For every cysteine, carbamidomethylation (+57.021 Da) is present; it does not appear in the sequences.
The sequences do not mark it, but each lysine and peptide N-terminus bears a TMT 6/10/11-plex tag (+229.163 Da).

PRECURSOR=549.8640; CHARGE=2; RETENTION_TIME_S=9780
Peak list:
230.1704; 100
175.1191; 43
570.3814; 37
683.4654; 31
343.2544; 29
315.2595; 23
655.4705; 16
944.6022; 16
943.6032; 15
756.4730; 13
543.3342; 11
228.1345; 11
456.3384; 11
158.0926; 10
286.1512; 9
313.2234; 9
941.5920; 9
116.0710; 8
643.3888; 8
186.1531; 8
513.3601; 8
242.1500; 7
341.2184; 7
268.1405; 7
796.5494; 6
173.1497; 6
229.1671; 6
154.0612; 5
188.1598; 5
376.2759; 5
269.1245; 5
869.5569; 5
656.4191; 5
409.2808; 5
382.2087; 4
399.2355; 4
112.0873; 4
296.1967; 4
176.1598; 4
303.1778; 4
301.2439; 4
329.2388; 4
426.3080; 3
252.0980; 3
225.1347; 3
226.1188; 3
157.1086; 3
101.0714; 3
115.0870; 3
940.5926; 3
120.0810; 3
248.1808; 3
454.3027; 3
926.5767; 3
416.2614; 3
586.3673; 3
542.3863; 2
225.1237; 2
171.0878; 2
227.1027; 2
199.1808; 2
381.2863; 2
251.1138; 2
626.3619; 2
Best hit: ILGGLLQR [99%]
Monoisotopic mass: 1097.7124 Da
Error: +1.0 ppm
Matched intensity: 68%
Cleavages seen: 7 of 7
Source protein: F-ATPase gamma subunit (ATPase, R1DKU4)
Fragment annotation: intact tag (230.1704); y1 (175.1191); b4 (570.3814); b5 (683.4654); b1 (343.2544); a1 (315.2595); a5 (655.4705); y7 (756.4730); internal-LGG (228.1345); b2 (456.3384); y1-NH3 (158.0926); y2-NH3 (286.1512); y6 (643.3888); b3 (513.3601); internal-LQ (242.1500); internal-LGGL (341.2184); b6 (796.5494); y3-NH3 (399.2355); imm(R-NH3) (112.0873); y2 (303.1778); y1-H2O (157.1086); imm(Q) (101.0714); y3 (416.2614); y5 (586.3673); a4 (542.3863); y6-NH3 (626.3619)

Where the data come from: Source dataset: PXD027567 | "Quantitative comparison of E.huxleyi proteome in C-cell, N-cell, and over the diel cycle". The sample derives from Emiliania huxleyi. Quantitative TMT proteomics of whole-cell Emiliania huxleyi proteome over a 24 hour light/dark cycle, and comparing calcifying C-cells with non-calcifying N-cells. The design samples time points across the diel cycle. Digestion was done with trypsin. Mass spectrometer Q Exactive HF, fragmentation HCD.